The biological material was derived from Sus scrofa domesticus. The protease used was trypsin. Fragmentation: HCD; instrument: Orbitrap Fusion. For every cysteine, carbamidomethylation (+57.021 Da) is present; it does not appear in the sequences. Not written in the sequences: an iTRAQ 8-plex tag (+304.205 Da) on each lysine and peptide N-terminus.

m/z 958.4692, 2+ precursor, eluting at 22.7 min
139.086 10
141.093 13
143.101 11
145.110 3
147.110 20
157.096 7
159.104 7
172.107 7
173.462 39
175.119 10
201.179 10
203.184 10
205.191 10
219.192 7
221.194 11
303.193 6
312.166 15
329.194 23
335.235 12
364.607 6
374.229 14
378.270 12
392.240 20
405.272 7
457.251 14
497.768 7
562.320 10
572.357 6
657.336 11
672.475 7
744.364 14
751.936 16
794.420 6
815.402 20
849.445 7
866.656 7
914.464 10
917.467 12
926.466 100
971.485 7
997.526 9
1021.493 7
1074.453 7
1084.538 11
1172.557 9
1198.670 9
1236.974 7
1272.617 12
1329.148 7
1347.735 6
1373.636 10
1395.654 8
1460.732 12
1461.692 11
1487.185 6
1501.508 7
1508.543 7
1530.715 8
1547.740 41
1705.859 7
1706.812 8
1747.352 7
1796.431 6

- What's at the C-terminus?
  Arginine (R)

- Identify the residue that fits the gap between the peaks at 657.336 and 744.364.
  With a residue mass of 87.032, serine (S) matches the gap of 87.028.

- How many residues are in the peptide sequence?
  Residue count: 16.

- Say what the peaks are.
  175.119 y1 +R, 329.194 y3 +PG, 457.251 y4 +Q, 657.336 y6 +AE, 744.364 y7 +S, 815.402 y8 +A, 914.464 y9 +V, 392.240 b1 +S, 312.166 y3-NH3, 1084.538 y11-CH4SO, 1272.617 y13-CH4SO, 562.320 b3-H2O, 926.466 parent-CH4SO 2+

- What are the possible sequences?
  SSTTSSM(ox)VASAEQPGR (99%)

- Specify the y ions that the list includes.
  y1, y3, y4, y6, y7, y8 and y9.

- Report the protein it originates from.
  Protein phosphatase 1, regulatory (Inhibitor) subunit 2 (PPP1R2, A0A0B8RZ91), residues 19 to 34.

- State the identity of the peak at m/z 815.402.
  m/z: 815.402 | Ion: y8 | Description: the last 8 residues (ASAEQPGR), charge 1+

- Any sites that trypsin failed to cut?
  No missed cleavages.